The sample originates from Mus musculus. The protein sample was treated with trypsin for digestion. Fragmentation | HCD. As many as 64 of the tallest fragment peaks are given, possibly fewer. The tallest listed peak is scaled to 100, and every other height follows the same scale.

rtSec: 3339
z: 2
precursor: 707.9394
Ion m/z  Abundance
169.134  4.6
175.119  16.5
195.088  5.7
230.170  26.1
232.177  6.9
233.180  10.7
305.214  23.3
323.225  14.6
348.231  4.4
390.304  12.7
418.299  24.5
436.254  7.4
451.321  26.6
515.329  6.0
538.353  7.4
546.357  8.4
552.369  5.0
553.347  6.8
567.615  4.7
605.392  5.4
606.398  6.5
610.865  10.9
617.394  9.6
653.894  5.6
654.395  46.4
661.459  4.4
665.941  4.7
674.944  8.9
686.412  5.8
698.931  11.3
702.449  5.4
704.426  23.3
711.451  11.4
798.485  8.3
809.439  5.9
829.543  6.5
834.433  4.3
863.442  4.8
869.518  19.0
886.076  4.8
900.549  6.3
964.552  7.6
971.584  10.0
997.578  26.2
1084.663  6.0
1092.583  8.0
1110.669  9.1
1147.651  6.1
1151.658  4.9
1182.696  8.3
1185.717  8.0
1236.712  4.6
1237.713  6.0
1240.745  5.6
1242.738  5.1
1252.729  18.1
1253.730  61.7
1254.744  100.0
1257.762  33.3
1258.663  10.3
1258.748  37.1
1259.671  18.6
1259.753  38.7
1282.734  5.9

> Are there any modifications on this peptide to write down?
Yes, as follows: a TMTpro tag on the N-terminus.

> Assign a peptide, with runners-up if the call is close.
[TMTpro]-LQASPVALGVR
Confidence in the match: 0.99

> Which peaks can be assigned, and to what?
* 997.578 = y10
* 418.299 = b1
* 305.214 = whole tag
* 704.426 = b4
* 869.518 = y9
* 175.119 = y1
* 390.304 = a1
* 711.451 = y7
* 698.931 = p-H2O^2+
* 971.584 = b7
* 617.394 = b3
* 546.357 = b2
* 798.485 = y8
* 900.549 = b6
* 515.329 = y5
* 1084.663 = b8
* 686.412 = b4-H2O